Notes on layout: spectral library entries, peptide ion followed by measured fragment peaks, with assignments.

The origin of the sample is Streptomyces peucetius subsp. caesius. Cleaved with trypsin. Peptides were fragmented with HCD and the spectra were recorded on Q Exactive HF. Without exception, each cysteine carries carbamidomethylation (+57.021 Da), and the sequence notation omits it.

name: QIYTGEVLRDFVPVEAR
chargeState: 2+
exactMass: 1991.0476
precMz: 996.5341
mz: [158.093, 169.097, 169.133, 175.119, 196.145, 197.129, 214.155, 224.139, 229.129, 234.145, 242.150, 246.156, 246.185, 249.245, 301.513, 316.167, 318.128, 326.173, 340.163, 387.197, 397.210, 406.213, 460.242, 554.299, 571.321, 620.349, 650.874, 670.387, 804.377, 817.457, 914.469, 932.485, 974.523, 975.033, 979.526, 980.011, 987.529, 988.024, 1060.540, 1071.554, 1078.598, 1079.513, 1158.577, 1159.594, 1175.602, 1184.640, 1192.597, 1283.720, 1322.671, 1393.758, 1404.711, 1421.733, 1469.795, 1470.760, 1570.818, 1617.882, 1718.942, 1719.927, 1728.894, 1729.891, 1733.867, 1746.916, 1817.944, 1835.958]
relInt: [6.0, 4.5, 7.7, 33.4, 4.4, 12.1, 23.4, 3.6, 4.1, 3.6, 14.0, 100.0, 3.9, 4.6, 5.5, 4.5, 3.4, 8.9, 4.2, 4.0, 4.7, 6.3, 9.5, 11.7, 27.5, 3.7, 9.1, 4.9, 4.2, 33.9, 3.8, 11.7, 4.1, 5.5, 5.2, 3.8, 43.6, 88.8, 23.6, 8.0, 4.9, 5.1, 5.8, 10.3, 25.0, 7.6, 6.1, 4.1, 3.7, 6.6, 8.4, 16.5, 5.2, 3.6, 4.4, 3.7, 3.6, 4.3, 4.8, 10.4, 9.7, 37.7, 7.4, 3.5]
ion: ["y(1)-NH3", null, "internal-VP-CO", "y(1)", null, "internal-VP", "a(2)", "b(2)-H2O", "y(2)-NH3", null, "b(2)", "y(2)", null, null, null, null, null, "internal-PVE", null, null, "internal-PVEA", null, null, "y(5)-NH3", "y(5)", null, "y(11)^2", "y(6)", null, "y(7)", "y(8)-H2O", "y(8)", null, null, null, null, "precursor-H2O^2", "precursor-NH3^2", null, "y(9)-NH3", null, null, "b(10)-NH3", null, "b(10)", "y(10)-NH3", null, "y(11)-NH3", "b(11)", "a(12)", "b(12)-NH3", "b(12)", null, null, "y(14)-NH3", null, null, null, "b(15)-H2O", "b(15)-NH3", null, "b(15)", "b(16)", null]
Probability correct: 0.99

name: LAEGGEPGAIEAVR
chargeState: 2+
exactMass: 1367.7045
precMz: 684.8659
mz: [102.055, 110.072, 120.081, 129.102, 130.065, 130.087, 136.076, 143.118, 147.113, 155.082, 157.134, 159.092, 169.098, 169.134, 170.060, 173.092, 175.119, 183.077, 185.128, 186.087, 186.124, 187.071, 187.145, 197.129, 201.087, 212.103, 214.155, 228.134, 244.093, 255.144, 258.109, 272.172, 284.185, 297.120, 299.171, 301.511, 308.170, 345.225, 355.122, 359.029, 406.735, 426.160, 472.256, 474.265, 499.297, 576.335, 587.350, 627.347, 671.350, 715.399, 723.398, 775.410, 810.423, 812.288, 812.463, 824.440, 875.443, 925.495, 941.501, 958.518, 971.526, 998.522, 1055.547, 1184.586]
relInt: [11.5, 14.6, 20.2, 26.9, 6.7, 6.5, 6.3, 5.2, 7.7, 6.9, 21.8, 9.9, 5.2, 5.8, 4.6, 10.1, 26.1, 7.4, 24.2, 5.9, 5.1, 17.3, 6.5, 6.4, 10.6, 4.5, 7.1, 4.7, 15.9, 6.9, 5.0, 16.8, 6.8, 5.2, 4.5, 8.2, 4.9, 7.1, 5.2, 8.5, 13.9, 4.8, 10.9, 8.6, 7.5, 4.9, 6.7, 8.2, 10.4, 9.5, 6.7, 5.3, 5.3, 4.8, 100.0, 5.0, 6.3, 7.7, 5.0, 6.0, 5.8, 8.2, 21.4, 7.8]
ion: ["imm E", null, null, null, null, null, null, null, null, null, "a(2)", null, null, null, null, null, "y(1)", null, "b(2)", null, null, null, null, null, null, null, null, null, "internal-EGG", null, "internal-AEG", null, null, null, null, null, null, "y(3)", null, null, "y(8)^2", null, null, "y(4)", null, null, "y(5)", null, null, "y(7)", null, null, null, null, "y(8)", null, null, null, "y(9)", null, null, "y(10)", "y(11)", "y(12)"]
Probability correct: 0.90

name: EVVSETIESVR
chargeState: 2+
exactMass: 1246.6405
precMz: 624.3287
mz: [102.055, 109.516, 112.088, 117.103, 120.081, 127.087, 129.103, 130.086, 136.075, 156.102, 159.113, 169.097, 172.108, 175.120, 183.113, 186.124, 187.109, 193.332, 199.072, 200.139, 201.124, 211.108, 215.139, 217.082, 225.043, 226.119, 229.119, 232.113, 235.119, 239.095, 240.134, 258.144, 260.106, 301.511, 310.179, 318.127, 328.189, 361.221, 379.198, 397.208, 490.264, 498.402, 513.206, 538.272, 564.065, 603.345, 704.393, 718.347, 815.434, 833.437, 876.808, 902.447, 920.466, 948.488, 968.572, 1019.536]
relInt: [12.2, 4.4, 4.7, 6.4, 11.5, 5.8, 34.2, 6.9, 8.0, 7.5, 6.5, 5.4, 5.5, 37.5, 33.6, 7.9, 8.9, 4.9, 5.1, 10.0, 100.0, 23.1, 8.1, 9.1, 5.3, 5.8, 50.1, 5.5, 11.6, 6.6, 7.8, 6.0, 6.3, 16.6, 6.9, 6.2, 6.0, 18.3, 6.4, 7.5, 16.6, 4.7, 5.0, 29.9, 4.3, 24.5, 44.7, 5.6, 6.0, 28.7, 5.1, 7.7, 85.7, 5.4, 6.1, 40.6]
ion: ["a(1)", null, "imm R-NH3", null, null, null, null, null, null, null, "internal-VS-CO", "internal-VS-H2O", null, "y(1)", null, null, "internal-VS", null, "internal-SE-H2O", null, "a(2)", "b(2)-H2O", "internal-TI", "internal-SE", null, null, "b(2)", null, null, null, null, null, null, null, "b(3)-H2O", "internal-SET", "b(3)", "y(3)", null, "b(4)-H2O", "y(4)", null, null, null, null, "y(5)", "y(6)", null, "y(7)-H2O", "y(7)", null, "y(8)-H2O", "y(8)", null, null, "y(9)"]
Probability correct: 0.99

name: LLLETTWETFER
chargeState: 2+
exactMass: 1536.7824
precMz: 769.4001
mz: [120.081, 129.102, 130.066, 136.076, 141.102, 143.118, 147.113, 158.093, 159.077, 159.092, 169.097, 169.134, 175.119, 183.150, 185.093, 186.125, 187.072, 187.108, 187.145, 197.129, 199.109, 199.181, 200.140, 211.145, 213.087, 215.139, 216.135, 224.562, 226.119, 227.176, 228.136, 233.129, 240.135, 243.109, 243.134, 244.166, 301.506, 304.163, 308.125, 310.213, 313.188, 326.171, 328.223, 340.260, 344.182, 356.219, 374.208, 427.219, 451.230, 465.161, 552.276, 681.322, 844.439, 867.399, 904.545, 924.497, 968.448, 1025.472, 1069.497, 1097.585, 1163.571, 1180.531, 1198.538, 1311.625]
relInt: [16.7, 22.0, 7.6, 17.7, 5.4, 6.4, 4.1, 3.9, 4.3, 17.3, 5.7, 3.9, 29.4, 4.8, 5.3, 3.6, 3.9, 8.6, 5.3, 8.3, 3.9, 100.0, 8.0, 4.7, 3.6, 22.0, 4.8, 8.4, 3.6, 85.2, 4.0, 6.0, 4.1, 3.7, 21.4, 11.0, 4.6, 5.4, 8.4, 4.9, 4.7, 8.0, 4.2, 9.1, 6.1, 6.3, 3.5, 3.6, 6.2, 4.8, 21.7, 22.9, 3.9, 32.4, 4.3, 10.2, 34.3, 3.8, 51.0, 12.5, 6.9, 10.6, 40.3, 40.6]
ion: ["imm F", null, null, null, null, null, null, "y(1)-NH3", null, "imm W", null, null, "y(1)", null, null, null, null, null, null, null, null, "a(2)", null, null, null, "internal-LE-CO", null, null, null, "b(2)", null, null, null, null, "internal-LE", null, null, "y(2)", null, null, null, "internal-LET-H2O", null, "b(3)", "internal-LET", "internal-LLE", null, null, "y(3)", null, "y(4)", "y(5)", null, "y(6)", null, null, "y(7)", null, "y(8)", null, null, "y(9)-H2O", "y(9)", "y(10)"]
Probability correct: 0.99

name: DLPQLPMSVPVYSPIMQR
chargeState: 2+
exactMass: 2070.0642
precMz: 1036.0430
mz: [167.189, 167.301, 167.315, 175.120, 197.130, 198.124, 201.105, 201.124, 211.144, 226.119, 229.099, 229.121, 242.150, 243.145, 294.182, 298.121, 301.518, 311.208, 316.132, 321.192, 322.178, 325.188, 326.171, 339.157, 339.203, 343.198, 369.193, 376.171, 387.208, 397.191, 408.224, 415.201, 426.234, 429.217, 434.219, 436.221, 437.208, 454.230, 500.288, 507.293, 510.276, 528.290, 539.317, 550.291, 567.310, 644.358, 654.328, 725.403, 731.389, 735.388, 753.393, 868.423, 894.447, 1073.531, 1090.571, 1189.632, 1276.681, 1331.658, 1407.708, 1486.745, 1487.745, 1504.766, 1507.724, 1617.859]
relInt: [3.5, 2.8, 1.8, 3.0, 1.7, 7.3, 1.9, 2.7, 2.5, 100.0, 2.3, 2.3, 1.5, 8.1, 2.2, 5.3, 4.7, 5.9, 5.1, 3.4, 1.8, 2.1, 2.9, 1.5, 37.0, 4.2, 2.0, 1.6, 2.1, 6.2, 2.7, 4.3, 1.8, 1.4, 2.2, 4.0, 1.6, 23.1, 1.3, 1.3, 2.7, 1.4, 6.1, 2.3, 11.8, 6.5, 2.5, 1.5, 5.5, 2.6, 1.9, 2.3, 2.7, 1.3, 72.8, 7.1, 8.2, 1.6, 3.7, 2.1, 2.6, 99.5, 5.3, 6.1]
ion: [null, null, null, "y(1)", "internal-VP", "internal-PQ-CO", "internal-PM-CO", "a(2)", "internal-LP", "internal-PQ", "internal-PM", "b(2)", "internal-QL", null, null, "internal-PMS-H2O", null, null, "internal-PMS", null, null, null, "b(3)", null, "internal-LPQ", null, null, null, null, null, null, "internal-PMSV", "a(4)", "internal-LPMS", "y(3)", "b(4)-H2O", "b(4)-NH3", "b(4)", null, null, null, null, "a(5)", "b(5)-NH3", "b(5)", "y(5)", "internal-PQLPMS", null, "y(6)", null, null, null, "y(7)", "y(9)-NH3", "y(9)", "y(10)", "y(11)", null, "y(12)", "y(13)-H2O", "y(13)-NH3", "y(13)", "b(14)-NH3", "y(14)"]
Probability correct: 0.99

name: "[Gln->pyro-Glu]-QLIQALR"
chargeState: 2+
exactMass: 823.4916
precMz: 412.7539
mz: [69.071, 70.066, 72.081, 84.045, 86.097, 101.071, 107.209, 114.541, 131.119, 152.185, 157.133, 158.092, 159.092, 175.119, 183.113, 185.128, 187.087, 187.108, 197.129, 224.121, 224.148, 225.124, 235.148, 242.150, 243.134, 271.177, 288.204, 301.491, 301.526, 303.177, 310.212, 338.208, 359.240, 416.263, 470.273, 487.299, 586.136, 600.387]
relInt: [4.5, 7.7, 4.1, 4.2, 100.0, 6.1, 1.8, 1.7, 3.0, 1.7, 3.0, 2.7, 6.7, 23.8, 1.9, 3.5, 3.7, 4.4, 11.7, 3.9, 6.4, 4.7, 4.3, 5.7, 2.1, 1.9, 11.1, 2.8, 2.8, 5.5, 3.5, 3.6, 29.1, 3.6, 13.2, 32.2, 1.9, 2.3]
ion: [null, null, null, "a(1)", "imm L/I", "imm Q", null, null, null, null, "internal-AL-CO", "y(1)-NH3", null, "y(1)", null, "internal-AL", null, null, "a(2)", null, null, "b(2)", null, "internal-IQ", null, "y(2)-NH3", "y(2)", null, null, null, "a(3)", "b(3)", "y(3)", null, "y(4)-NH3", "y(4)", null, "y(5)"]
Probability correct: 0.99